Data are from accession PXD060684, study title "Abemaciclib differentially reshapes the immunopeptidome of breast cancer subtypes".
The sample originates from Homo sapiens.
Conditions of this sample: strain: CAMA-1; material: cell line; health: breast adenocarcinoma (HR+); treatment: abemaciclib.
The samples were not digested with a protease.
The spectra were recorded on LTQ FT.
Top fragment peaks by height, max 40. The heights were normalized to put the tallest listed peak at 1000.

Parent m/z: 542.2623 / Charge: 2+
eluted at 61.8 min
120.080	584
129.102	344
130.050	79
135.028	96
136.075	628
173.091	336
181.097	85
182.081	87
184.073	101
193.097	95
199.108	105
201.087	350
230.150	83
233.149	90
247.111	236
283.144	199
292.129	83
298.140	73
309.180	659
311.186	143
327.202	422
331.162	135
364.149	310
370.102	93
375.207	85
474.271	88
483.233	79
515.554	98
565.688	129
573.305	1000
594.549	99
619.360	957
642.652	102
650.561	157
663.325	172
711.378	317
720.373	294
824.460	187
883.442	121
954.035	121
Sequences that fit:
#1 AEYFPTKPM, almost certain
Molecular formula: C51H74N10O14S
Calculated mass: 1082.5107 Da
Intensity explained: 50%
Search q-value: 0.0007
Precursor neutral mass: 1082.510 Da
Order taken from the database: A1-E2, P5-T6, P8-M9
Peaks accounted for: 120.080 (imm F); 136.075 (imm Y); 173.091 (a(2)+); 181.097 (int. PT-H2O); 199.108 (int. PT); 201.087 (b(2)+); 230.150 (int. TK); 247.111 (y(2)+); 327.202 (int. PTK); 364.149 (b(3)+); 375.207 (y(3)+); 474.271 (int. FPTK); 573.305 (y(5)+); 720.373 (y(6)+); 883.442 (y(7)+)